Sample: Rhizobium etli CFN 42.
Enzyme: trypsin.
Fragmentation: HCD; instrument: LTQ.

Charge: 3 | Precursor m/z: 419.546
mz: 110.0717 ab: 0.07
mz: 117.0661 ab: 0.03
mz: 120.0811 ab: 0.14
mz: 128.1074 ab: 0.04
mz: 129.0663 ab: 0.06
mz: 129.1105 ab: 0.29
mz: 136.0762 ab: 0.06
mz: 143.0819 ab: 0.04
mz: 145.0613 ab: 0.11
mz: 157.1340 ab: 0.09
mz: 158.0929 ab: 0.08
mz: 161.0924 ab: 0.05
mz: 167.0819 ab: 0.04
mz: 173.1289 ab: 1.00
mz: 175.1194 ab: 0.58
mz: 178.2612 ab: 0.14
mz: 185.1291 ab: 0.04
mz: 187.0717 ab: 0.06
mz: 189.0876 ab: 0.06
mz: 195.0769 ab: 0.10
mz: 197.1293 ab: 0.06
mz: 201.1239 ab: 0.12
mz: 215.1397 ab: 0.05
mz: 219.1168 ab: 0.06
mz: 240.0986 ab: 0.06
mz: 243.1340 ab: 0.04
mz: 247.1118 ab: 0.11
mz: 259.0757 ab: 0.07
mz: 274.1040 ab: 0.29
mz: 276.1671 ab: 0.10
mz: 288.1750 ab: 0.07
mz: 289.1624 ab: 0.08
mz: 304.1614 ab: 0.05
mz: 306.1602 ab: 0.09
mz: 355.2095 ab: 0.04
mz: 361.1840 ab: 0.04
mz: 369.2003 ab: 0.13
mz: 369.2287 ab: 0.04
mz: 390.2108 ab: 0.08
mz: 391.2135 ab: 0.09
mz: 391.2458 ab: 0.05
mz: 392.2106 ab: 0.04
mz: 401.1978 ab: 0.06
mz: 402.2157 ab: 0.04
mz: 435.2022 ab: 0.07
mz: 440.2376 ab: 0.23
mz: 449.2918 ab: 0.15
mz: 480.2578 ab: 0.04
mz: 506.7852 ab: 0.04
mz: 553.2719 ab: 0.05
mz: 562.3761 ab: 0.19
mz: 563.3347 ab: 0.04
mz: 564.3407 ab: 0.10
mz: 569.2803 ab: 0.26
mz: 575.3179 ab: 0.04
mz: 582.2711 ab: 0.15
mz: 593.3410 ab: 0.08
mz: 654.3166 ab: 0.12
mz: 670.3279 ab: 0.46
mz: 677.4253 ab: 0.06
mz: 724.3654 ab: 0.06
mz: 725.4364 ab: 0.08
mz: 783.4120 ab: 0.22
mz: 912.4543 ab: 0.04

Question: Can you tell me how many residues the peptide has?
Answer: Residue count: 12.

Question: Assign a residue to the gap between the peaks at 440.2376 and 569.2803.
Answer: Taking the difference yields 129.0427, in agreement with glutamate (E), residue mass 129.0426.

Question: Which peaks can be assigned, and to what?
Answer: 175.1194 y1 +R; 369.2003 y3 +GH; 440.2376 y4 +A; 569.2803 y5 +E; 670.3279 y6 +T; 783.4120 y7 +L; 392.2106 y7++; 912.4543 y8 +E; 201.1239 b2 +SI; 158.0929 y1-NH3; 173.1289 a2; 117.0661 internal SG-CO; 129.0663 internal AG; 145.0613 internal SG; 187.0717 internal GE; 197.1293 internal LT-H2O; 215.1397 internal LT; 243.1340 internal EL; 274.1040 internal SGE; 110.0717 imm(H)

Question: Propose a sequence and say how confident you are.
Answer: SISGELTEAGHR - 0.99

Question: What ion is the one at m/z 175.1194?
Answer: Ion: y1. m/z: 175.1194. Corresponds to the last residue (R), charge 1+.

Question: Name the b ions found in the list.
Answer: b2.

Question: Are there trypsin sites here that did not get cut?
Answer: No site was missed.

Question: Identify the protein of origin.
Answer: Probable 4-hydroxybenzoyl-CoA thioesterase protein (RHE_CH03467, Q2K4L3), residues 7 to 18.